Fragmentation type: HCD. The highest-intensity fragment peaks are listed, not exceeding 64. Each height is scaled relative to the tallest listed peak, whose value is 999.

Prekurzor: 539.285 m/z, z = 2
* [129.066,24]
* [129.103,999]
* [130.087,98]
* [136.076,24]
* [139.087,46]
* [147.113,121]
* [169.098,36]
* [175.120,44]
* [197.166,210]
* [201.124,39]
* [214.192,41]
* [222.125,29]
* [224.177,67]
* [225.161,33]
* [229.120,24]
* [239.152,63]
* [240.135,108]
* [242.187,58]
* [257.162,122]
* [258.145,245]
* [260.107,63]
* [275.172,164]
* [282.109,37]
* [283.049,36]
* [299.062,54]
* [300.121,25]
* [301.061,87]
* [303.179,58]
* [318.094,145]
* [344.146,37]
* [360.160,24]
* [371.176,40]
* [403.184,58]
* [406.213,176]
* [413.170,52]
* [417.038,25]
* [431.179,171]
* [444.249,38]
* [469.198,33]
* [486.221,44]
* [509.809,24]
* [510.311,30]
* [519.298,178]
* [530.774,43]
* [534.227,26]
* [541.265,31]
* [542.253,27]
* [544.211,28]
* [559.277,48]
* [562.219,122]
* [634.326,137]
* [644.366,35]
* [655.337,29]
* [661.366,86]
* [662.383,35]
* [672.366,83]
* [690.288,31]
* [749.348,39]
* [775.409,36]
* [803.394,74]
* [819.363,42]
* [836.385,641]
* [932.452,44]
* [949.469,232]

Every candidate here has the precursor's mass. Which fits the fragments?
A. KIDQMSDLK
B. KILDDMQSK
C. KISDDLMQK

Candidate C.

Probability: 0.99
Peak assignments: 147.11 y1+; 275.17 y2+; 406.21 y3+; 519.30 y4+; 634.33 y5+; 749.35 y6+; 836.39 y7+; 949.47 y8+; 242.19 b2+; 444.25 b4+; 559.28 b5+; 672.37 b6+; 803.39 b7+; 129.10 y1-H2O+; 130.09 y1-NH3+; 257.16 y2-H2O+; 258.15 y2-NH3+; 819.36 y7-NH3+; 932.45 y8-NH3+; 224.18 b2-H2O+; 225.16 b2-NH3+; 541.27 b5-H2O+; 542.25 b5-NH3+; 655.34 b6-NH3+; 214.19 a2+; 644.37 a6+; 775.41 a7+; 530.77 precursor-NH3++; 201.12 internal-IS; 229.12 internal-DL; 260.11 internal-MQ; 318.09 internal-SDD; 344.15 internal-DDL; 360.16 internal-DLM; 431.18 internal-ISDD